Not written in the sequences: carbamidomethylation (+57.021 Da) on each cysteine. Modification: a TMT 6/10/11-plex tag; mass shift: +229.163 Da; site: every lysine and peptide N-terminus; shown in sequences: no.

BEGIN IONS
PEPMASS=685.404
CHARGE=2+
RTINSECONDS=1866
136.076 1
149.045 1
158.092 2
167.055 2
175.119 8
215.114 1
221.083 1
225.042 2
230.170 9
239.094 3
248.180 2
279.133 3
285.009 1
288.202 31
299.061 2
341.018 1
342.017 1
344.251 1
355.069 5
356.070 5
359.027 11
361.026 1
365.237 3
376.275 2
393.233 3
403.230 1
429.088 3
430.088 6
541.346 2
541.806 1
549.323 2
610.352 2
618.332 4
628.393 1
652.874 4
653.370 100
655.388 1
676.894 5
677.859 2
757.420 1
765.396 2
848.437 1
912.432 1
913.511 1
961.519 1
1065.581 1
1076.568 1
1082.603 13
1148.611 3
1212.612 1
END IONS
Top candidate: RLEIPEDLR - very likely
Molecular formula: C57[13C]4H105N16[15N]O18; Bonds covered: 4 of 8; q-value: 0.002; Precursor neutral mass: 1368.793 Da; Order not fixed by the main ion series: R1-E3, I4-E6
Marked peaks: y2 (288.20), b7 (1082.60), whole tag (230.17), y1 (175.12), precursor-NH3++ (676.89), y1-NH3 (158.09), b3 (628.39), b7++ (541.81), y3 (403.23), b7-NH3 (1065.58)

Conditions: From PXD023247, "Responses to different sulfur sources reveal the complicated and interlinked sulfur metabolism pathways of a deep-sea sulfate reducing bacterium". The sample comes from Oceanidesulfovibrio marinus. Cleavage enzyme: trypsin. Data were collected with HCD fragmentation on Q Exactive Plus.